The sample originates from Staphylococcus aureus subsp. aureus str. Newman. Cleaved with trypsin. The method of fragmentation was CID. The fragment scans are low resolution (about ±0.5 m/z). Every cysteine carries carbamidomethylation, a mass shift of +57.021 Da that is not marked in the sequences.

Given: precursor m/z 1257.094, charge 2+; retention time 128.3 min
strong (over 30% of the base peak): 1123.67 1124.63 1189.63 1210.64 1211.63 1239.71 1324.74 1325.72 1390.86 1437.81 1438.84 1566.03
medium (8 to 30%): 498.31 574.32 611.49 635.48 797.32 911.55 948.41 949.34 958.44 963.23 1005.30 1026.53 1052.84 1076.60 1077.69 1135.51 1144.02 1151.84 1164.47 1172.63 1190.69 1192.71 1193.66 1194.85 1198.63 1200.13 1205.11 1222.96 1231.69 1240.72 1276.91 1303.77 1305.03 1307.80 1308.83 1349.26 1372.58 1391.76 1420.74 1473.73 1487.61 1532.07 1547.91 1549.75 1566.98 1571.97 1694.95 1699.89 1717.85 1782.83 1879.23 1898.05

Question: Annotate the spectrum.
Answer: 498.31: y4 | 611.49: y5 | 911.55: y7 | 1026.53: y8 | 1123.67: y9 | 1210.64: y10 | 1324.74: y11 | 1437.81: y12 | 1566.03: y13 | 1694.95: y14 | 1200.13: y20++ | 948.41: b8 | 1076.60: b9 | 1189.63: b10 | 1303.77: b11 | 1390.86: b12 | 1192.71: y10-H2O | 1193.66: y10-NH3 | 1420.74: y12-NH3 | 1547.91: y13-H2O | 1172.63: b10-NH3 | 1699.89: b15-NH3 | 1124.63: y9 M+1 | 1190.69: b10 M+1 | 1194.85: y10-NH3 M+1 | 1211.63: y10 M+1 | 1325.72: y11 M+1 | 1391.76: b12 M+1 | 1438.84: y12 M+1 | 1566.98: y13 M+1

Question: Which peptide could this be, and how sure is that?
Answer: {"NLFIEDSEQLNSPDNWLYSTK": "very strong, 99%"}